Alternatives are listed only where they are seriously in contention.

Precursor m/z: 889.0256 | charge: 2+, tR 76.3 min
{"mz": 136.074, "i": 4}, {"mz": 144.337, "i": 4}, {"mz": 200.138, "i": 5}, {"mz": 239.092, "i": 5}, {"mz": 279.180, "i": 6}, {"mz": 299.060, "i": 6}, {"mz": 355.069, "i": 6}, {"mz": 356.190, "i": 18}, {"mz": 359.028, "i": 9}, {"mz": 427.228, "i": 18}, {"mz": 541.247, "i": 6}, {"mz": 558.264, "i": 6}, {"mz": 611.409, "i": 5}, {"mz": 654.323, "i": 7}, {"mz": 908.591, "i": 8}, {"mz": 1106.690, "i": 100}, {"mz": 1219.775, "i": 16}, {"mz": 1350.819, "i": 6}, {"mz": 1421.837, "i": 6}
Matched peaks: 908.591 = y8; 1106.690 = y10 +PT; 1219.775 = y11 +L; 1350.819 = y12 +M; 1421.837 = y13 +A; 356.190 = b3 +NLQ; 427.228 = b4 +A; 558.264 = b5 +M; 541.247 = b5-NH3; 654.323 = b6-NH3; 200.138 = a2
Candidates:
  NLQAMLPTPTVPLLLR: 90%
PTMs: none; Theoretical neutral mass: 1776.0332 Da; Error: +2.0 ppm; Explained intensity: 82%; Backbone bonds with an ion: 5 of 15; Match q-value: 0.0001; Source protein: Protein PCF11 (PCF11, P39081); Position in protein: 145-160; Protein's organism: Saccharomyces cerevisiae; Observed mass: 1776.037 Da; Stretches of unproven order: N1-Q3, P7-T8, P9-R16

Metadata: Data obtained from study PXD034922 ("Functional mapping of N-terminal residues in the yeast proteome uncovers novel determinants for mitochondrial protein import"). Source species: Saccharomyces cerevisiae. Conditions of this sample: strain: BY4741; material: cells; genotype: ARD1-protein A tagged; treatment: bait Ard1p (NatA); extract: IgG affinity purification of translating ribosomes (sel-TRAP). Digestion of the proteins employed trypsin. The spectra come from Q Exactive, and fragmentation was by HCD.